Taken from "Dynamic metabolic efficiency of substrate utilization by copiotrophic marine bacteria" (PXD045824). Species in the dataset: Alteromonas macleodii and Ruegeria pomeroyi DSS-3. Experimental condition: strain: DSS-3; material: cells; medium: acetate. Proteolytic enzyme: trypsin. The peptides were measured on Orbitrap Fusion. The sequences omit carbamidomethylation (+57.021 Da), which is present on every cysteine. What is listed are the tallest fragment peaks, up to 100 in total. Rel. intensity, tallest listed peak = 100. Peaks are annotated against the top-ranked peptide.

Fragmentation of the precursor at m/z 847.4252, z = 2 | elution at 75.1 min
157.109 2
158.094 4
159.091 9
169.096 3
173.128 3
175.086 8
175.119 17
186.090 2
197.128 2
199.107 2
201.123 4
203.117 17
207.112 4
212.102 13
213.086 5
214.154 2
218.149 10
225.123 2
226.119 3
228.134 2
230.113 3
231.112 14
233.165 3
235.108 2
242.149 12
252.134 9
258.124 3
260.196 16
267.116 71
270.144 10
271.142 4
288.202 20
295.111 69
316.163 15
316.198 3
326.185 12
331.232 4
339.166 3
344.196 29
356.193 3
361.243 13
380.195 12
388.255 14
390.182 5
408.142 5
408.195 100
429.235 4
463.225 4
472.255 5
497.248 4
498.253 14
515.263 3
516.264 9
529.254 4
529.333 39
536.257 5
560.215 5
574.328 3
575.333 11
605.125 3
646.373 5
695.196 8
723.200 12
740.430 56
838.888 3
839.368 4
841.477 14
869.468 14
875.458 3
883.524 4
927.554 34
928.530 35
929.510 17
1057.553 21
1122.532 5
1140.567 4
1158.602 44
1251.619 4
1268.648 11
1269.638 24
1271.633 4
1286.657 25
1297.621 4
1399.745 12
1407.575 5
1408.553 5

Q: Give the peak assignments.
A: {"y2": 260.196, "y3": 361.243, "y5": 529.333, "y7": 740.430, "y8": 841.477, "y10": 1057.553, "y11": 1158.602, "y12": 1286.657, "y13": 1399.745, "b2": 295.111, "b3": 408.195, "b4": 536.257, "y12-18": 1268.648, "y12-17": 1269.638, "b2-64": 231.112, "b3-64": 344.196, "b3-18": 390.182, "b4-64": 472.255, "a2": 267.116, "a3": 380.195, "int. PA": 169.096, "int. TP": 199.107, "int. PN": 212.102, "int. IQ-28": 214.154, "int. QT": 230.113, "int. IQ": 242.149, "int. PAT-18": 252.134, "int. PAT": 270.144}

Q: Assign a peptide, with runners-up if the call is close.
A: M[Oxidation]FIQTESTPNPATLK, probability 99%